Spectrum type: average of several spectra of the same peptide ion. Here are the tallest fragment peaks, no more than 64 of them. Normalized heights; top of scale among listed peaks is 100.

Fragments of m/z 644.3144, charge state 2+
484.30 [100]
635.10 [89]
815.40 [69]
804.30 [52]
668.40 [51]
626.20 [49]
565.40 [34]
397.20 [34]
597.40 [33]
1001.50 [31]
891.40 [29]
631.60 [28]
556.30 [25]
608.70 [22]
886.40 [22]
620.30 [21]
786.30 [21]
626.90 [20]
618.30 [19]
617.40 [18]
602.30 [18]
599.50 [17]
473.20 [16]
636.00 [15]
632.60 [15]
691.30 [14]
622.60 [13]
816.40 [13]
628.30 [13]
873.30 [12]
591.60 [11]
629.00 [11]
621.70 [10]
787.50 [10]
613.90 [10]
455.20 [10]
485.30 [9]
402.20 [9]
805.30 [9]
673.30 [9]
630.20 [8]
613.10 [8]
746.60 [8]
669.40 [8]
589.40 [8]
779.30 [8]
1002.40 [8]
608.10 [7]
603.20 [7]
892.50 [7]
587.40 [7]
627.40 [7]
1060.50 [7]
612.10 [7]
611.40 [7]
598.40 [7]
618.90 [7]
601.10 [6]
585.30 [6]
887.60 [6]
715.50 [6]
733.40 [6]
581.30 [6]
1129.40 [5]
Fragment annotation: {"484.30": "y4", "635.10": "precursor-H2O 2+", "815.40": "y7", "804.30": "b8", "668.40": "y6", "565.40": "y10 2+", "397.20": "y3", "597.40": "y5", "1001.50": "y9", "891.40": "b9", "608.70": "y11 2+", "886.40": "y8", "620.30": "b6", "786.30": "b8-H2O", "602.30": "b6-H2O", "473.20": "b5", "691.30": "b7", "816.40": "y7 isotope", "455.20": "b5-H2O", "485.30": "y4 isotope", "402.20": "b4", "805.30": "b8 isotope", "673.30": "b7-H2O", "669.40": "y6 isotope", "1002.40": "y9 isotope", "892.50": "b9 isotope", "598.40": "y5 isotope", "887.60": "y8 isotope"}
Leading candidate: ASQDAFAISSYK
Probability correct: 0.99
Other contenders: nothing close
Modified residues: none
Chemical formula: C57H86N14O20
Theoretical neutral mass: 1286.6143 Da
Bonds covered: 9 of 11
Species: Schizosaccharomyces pombe

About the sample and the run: The specimen is from Schizosaccharomyces pombe. Frag. method: CID. Low-resolution MS/MS; allow 0.5 m/z on fragment masses.